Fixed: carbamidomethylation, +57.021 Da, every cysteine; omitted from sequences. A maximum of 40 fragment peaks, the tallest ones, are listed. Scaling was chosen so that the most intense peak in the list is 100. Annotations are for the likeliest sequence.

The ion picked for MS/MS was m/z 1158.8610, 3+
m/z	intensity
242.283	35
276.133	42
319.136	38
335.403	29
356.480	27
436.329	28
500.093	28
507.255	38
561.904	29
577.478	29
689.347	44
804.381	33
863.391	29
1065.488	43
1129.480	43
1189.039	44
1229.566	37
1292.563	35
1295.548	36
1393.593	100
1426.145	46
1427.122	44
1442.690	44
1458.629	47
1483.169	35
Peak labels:
507.255	y5
1129.480	y10
1292.563	y11
1393.593	y12
319.136	b3
804.381	y8-CH4SO
1065.488	y10-CH4SO
689.347	b6-H2O
1295.548	b22-NH3(2+)
Rank 1: GNFQLFNYDSRQPDTANLTYNFDM(+15.99)VSTSGR 0.60
Precursor neutral mass: 3473.561 Da

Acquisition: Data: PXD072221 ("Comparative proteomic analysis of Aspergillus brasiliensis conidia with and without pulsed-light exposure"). The sample was obtained from Aspergillus brasiliensis CBS 101740. Experimental condition: strain: CBS 101740; material: conidia; treatment: untreated control; dose: 0 J/cm2. Proteins were cut into peptides with trypsin. What were the spectra measured on? Q Exactive HF.